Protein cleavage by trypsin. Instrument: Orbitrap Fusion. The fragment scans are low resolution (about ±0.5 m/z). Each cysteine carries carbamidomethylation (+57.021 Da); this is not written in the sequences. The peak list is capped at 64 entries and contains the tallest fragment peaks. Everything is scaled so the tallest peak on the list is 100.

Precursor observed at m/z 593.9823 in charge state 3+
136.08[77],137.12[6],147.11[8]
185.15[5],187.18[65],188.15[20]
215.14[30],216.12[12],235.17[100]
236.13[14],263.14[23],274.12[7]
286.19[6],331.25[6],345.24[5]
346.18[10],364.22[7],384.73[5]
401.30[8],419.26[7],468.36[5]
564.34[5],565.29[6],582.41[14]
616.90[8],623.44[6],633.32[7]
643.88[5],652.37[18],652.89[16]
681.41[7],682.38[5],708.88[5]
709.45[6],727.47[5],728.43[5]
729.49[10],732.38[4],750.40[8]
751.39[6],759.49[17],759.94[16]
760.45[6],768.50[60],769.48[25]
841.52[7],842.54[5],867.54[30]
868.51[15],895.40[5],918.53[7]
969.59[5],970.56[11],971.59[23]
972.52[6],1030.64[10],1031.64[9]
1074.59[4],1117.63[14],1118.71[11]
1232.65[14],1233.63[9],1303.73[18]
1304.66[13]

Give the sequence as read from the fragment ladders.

Precursor m/z 593.9823, charge 3+, neutral mass 1778.925 Da.

With water plus a proton (19.018) as the starting point, the y ladder from the C-terminus reads:
y1 147.11: +128.09 = K/Q
y3 331.25: +184.14 = a gap that could be A + L/I, or P + S
y4 468.36: +137.11 = H
y5 582.41: +114.05 = N
y6 681.41: +99.00 = V
y7 768.50: +87.09 = S
y8 867.54: +99.04 = V
y9 1030.64: +163.10 = Y
y10 1117.63: +86.99 = S
y11 1232.65: +115.02 = D
y12 1303.73: +71.08 = A
The gap from the last y ion to the whole peptide (MH+) is 476.20, which corresponds to a stretch of undetermined residues

Beginning at a proton (1.007), read the b ions from the N-terminus:
b2 263.14: +262.13 = a gap that could be D + F, or D + M(+15.99), or M + M, or V + Y
b3 364.22: +101.08 = T
b(n) 750.40: +386.18 = a stretch of undetermined residues

b 364.22 plus y 1303.73 differs from the neutral mass plus two protons by 112.99 = L/I

What the steps support is <gap 262.13>TLADSYVSVNH<gap 184.14>(K/Q); they leave the rest open. Each L may be isoleucine.

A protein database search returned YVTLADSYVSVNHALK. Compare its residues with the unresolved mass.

- YV: calculated 262.132, observed 262.13
- AL: calculated 184.121, observed 184.14
Its calculated mass is 1778.920 Da, and the precursor gives 1778.925.

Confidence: very high
Assignments:
- y1, 147.11
- y3, 331.25
- y4, 468.36
- y5, 582.41
- y6, 681.41
- y7, 768.50
- y7 2+, 384.73
- y8, 867.54
- y9, 1030.64
- y10, 1117.63
- y11, 1232.65
- y11 2+, 616.90
- y12, 1303.73
- y12 2+, 652.37
- y13 2+, 708.88
- y14 2+, 759.49
- b2, 263.14
- b3, 364.22
- b7, 750.40
- y5-H2O, 564.34
- y5-NH3, 565.29
- b3-H2O, 346.18
- b7-H2O, 732.38
- b8-H2O, 895.40
- a2, 235.17
- immonium Y, 136.08
- y7 isotope, 769.48
- y8 isotope, 868.51
- y10 isotope, 1118.71
- y11 isotope, 1233.63
- y12 isotope, 1304.66